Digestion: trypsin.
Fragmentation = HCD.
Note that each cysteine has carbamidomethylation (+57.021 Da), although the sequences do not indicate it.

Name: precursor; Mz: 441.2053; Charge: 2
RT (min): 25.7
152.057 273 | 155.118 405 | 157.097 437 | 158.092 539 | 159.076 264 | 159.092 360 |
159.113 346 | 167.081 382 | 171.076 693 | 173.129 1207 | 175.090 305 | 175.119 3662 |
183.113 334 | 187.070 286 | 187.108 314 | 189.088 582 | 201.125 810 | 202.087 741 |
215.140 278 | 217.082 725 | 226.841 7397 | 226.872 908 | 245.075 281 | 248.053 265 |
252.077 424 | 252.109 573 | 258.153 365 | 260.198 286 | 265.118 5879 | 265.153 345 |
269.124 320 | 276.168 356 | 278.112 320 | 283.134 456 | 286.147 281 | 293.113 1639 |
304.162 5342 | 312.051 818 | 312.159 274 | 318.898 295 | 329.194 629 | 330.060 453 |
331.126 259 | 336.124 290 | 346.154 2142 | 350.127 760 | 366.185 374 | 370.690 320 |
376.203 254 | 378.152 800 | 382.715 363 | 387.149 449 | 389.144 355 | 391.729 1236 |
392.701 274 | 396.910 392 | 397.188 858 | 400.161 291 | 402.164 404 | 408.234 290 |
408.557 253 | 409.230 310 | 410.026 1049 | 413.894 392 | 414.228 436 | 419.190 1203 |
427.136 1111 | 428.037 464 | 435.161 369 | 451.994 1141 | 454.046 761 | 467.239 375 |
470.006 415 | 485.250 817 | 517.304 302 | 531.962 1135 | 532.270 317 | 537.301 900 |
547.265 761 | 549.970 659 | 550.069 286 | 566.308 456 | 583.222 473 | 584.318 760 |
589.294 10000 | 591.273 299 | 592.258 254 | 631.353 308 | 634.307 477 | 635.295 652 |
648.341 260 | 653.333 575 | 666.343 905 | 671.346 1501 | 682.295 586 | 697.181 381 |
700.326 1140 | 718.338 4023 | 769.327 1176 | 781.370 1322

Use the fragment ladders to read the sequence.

The precursor m/z of 441.2053 at charge 2+ translates to a neutral mass of 880.396 Da.

Take water plus a proton (19.018) as the start and read the y series from the C-terminus:
y1 175.119: +156.101 = R
y2 304.162: +129.043 = E
y3 419.190: +115.028 = D
y4 532.270: +113.080 = L/I
y5 589.294: +57.024 = G
y6 718.338: +129.044 = E
The gap from the last y ion to the whole peptide (MH+) is 163.07, which corresponds to Y

The spectrum matches YEGIDER, whose calculated mass is 880.393 Da. Telling L from I takes more than these masses.

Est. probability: 99%
Matched peaks: y1-NH3 158.092; y1 175.119; a2 265.118; b2 293.113; y2 304.162; y3-NH3 402.164; y3 419.190; y4 532.270; y5 589.294; y6-H2O 700.326; y6 718.338